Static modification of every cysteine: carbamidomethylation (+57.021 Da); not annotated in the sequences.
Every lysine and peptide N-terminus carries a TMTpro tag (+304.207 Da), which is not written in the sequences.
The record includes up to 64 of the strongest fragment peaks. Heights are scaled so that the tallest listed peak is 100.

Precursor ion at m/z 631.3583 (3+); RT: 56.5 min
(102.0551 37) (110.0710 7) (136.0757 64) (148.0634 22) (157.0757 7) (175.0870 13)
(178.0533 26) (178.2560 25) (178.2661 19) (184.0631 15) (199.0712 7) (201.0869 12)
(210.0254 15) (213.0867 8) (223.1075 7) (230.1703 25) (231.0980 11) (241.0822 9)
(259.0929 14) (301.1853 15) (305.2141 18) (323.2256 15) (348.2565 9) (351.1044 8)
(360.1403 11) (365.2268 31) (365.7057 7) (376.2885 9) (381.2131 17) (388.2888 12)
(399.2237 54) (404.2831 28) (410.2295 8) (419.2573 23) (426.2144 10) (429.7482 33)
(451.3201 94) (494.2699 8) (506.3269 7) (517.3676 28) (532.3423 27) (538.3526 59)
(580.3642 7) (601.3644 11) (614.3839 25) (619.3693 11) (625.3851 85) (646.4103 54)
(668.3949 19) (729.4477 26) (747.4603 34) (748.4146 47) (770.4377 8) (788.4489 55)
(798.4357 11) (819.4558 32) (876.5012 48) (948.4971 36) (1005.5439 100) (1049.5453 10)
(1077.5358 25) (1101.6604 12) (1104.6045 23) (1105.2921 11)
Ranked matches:
* VLETEEVYSSK, 99%
PTMs: only the fixed ones
Formula: C72[13C]14H140N14[15N]4O28
From protein: G protein-coupled receptor kinase 5 (Grk5, Q8VEB1)
Residues: 401-411
Taxon: Mus musculus
Observed mass: 1891.053 Da
Residues whose order the peaks leave open: none
Marked peaks:
102.0551	E immonium
136.0757	Y immonium
213.0867	ET-H2O internal
231.0980	ET internal
241.0822	EE-H2O internal
259.0929	EE internal
305.2141	intact tag
360.1403	ETE internal
376.2885	a1
404.2831	b1
451.3201	y1
517.3676	b2
538.3526	y2
625.3851	y3
646.4103	b3
729.4477	b4-H2O
747.4603	b4
770.4377	y4-H2O
788.4489	y4
876.5012	b5
1005.5439	b6
1104.6045	b7

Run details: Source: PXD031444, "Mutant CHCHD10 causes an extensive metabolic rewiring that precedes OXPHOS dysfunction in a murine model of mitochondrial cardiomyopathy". Taxonomy: Mus musculus. Sample details: material: heart. The peptides result from digestion with trypsin. Instrument: Orbitrap Fusion Lumos; fragmentation: HCD.